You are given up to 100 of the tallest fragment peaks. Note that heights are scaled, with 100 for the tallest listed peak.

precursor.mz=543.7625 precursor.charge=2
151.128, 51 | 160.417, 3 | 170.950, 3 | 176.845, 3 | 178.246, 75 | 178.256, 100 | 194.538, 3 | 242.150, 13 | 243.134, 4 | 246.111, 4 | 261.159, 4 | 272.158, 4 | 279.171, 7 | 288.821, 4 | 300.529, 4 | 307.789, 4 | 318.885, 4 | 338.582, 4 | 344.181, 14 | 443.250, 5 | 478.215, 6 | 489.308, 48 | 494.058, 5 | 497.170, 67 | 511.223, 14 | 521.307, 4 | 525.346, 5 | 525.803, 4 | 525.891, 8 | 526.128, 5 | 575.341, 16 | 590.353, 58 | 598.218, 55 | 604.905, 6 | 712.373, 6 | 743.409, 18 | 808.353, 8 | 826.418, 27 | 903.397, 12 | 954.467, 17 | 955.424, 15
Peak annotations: 279.171: y2; 489.308: y4; 590.353: y5; 497.170: b4; 598.218: b5; 808.353: b7; 955.424: b8; 261.159: y2-H2O
Potential peptides:
1. GM(ox)YETPLFL	0.99
Mods: oxidation on M2; Elemental formula: C51H75N9O15S; Calculated mass: 1085.5103 Da; Mass error: +0.1 ppm; Cleavages seen: 4 of 8; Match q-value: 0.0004; Species: Homo sapiens; Precursor neutral mass: 1085.510 Da; Order taken from the database: G1-E4, P6-L7

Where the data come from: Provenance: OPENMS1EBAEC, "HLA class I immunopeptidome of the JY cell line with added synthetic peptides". The sample analysed here came from Homo sapiens. Recorded for this sample: strain: JY cell line. No protease was used to prepare these peptides. Fragmentation was carried out by CID.